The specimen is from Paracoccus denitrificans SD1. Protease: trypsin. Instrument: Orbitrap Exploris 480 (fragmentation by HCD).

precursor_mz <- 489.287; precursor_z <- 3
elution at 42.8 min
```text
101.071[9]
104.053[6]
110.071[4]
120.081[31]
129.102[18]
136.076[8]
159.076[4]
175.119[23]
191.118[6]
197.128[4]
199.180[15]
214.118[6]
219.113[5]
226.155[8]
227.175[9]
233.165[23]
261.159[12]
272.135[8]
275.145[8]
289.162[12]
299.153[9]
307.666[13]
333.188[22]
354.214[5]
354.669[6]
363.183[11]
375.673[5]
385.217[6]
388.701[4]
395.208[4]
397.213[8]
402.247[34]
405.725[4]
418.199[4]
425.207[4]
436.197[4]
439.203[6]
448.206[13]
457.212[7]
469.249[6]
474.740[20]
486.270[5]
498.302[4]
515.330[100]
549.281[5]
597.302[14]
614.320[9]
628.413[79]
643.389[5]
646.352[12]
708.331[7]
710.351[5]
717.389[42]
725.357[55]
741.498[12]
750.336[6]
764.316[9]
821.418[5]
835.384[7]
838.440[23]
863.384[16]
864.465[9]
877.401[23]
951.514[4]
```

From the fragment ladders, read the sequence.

The precursor ion at m/z 489.287 carries charge 3+, so its neutral mass is 1464.839 Da.

y series | from C-terminus | start H2O + H+ (19.018):
y1 175.119: +156.101 = R
y2 289.162: +114.043 = N
y3 402.247: +113.085 = L/I
y4 515.330: +113.083 = L/I
y5 628.413: +113.083 = L/I
y6 741.498: +113.085 = L/I
Intact peptide (MH+) less the final y ion: 724.35 = residues not identified by this step

From the N-terminus, the b series, with one proton (1.007) as its origin:
b2 226.155: +225.148 = a gap (could be K + P, in either order)
b3 354.214: +128.059 = Q
b5 597.302: +243.088 = a gap (could be D + Q, or E + N, or G + W, in either order)
b6 725.357: +128.055 = Q
b7 838.440: +113.083 = L/I

Result: [gap 225.148]Q[gap 243.088]QLLLLNR, incomplete where a mass is shown. L stands for leucine or isoleucine, which have the same mass.

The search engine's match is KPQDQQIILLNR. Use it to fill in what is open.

Gap 225.148 -> KP (225.148)
Gap 243.088 -> DQ (243.086)
Total: 1464.841 Da calculated, 1464.839 Da from the precursor.

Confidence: confident
Annotated peaks: 101.07 = imm(Q); 175.12 = y1+; 199.18 = internal II-CO; 226.16 = b2+; 227.18 = internal II; 272.14 = y2-NH3+; 289.16 = y2+; 299.15 = b5++; 354.21 = b3+; 354.67 = b6-NH3++; 363.18 = b6++; 385.22 = y3-NH3+; 402.25 = y3+; 498.30 = y4-NH3+; 515.33 = y4+; 597.30 = b5+; 628.41 = y5+; 708.33 = b6-NH3+; 710.35 = internal PQDQQI; 725.36 = b6+; 741.50 = y6+; 821.42 = b7-NH3+; 838.44 = b7+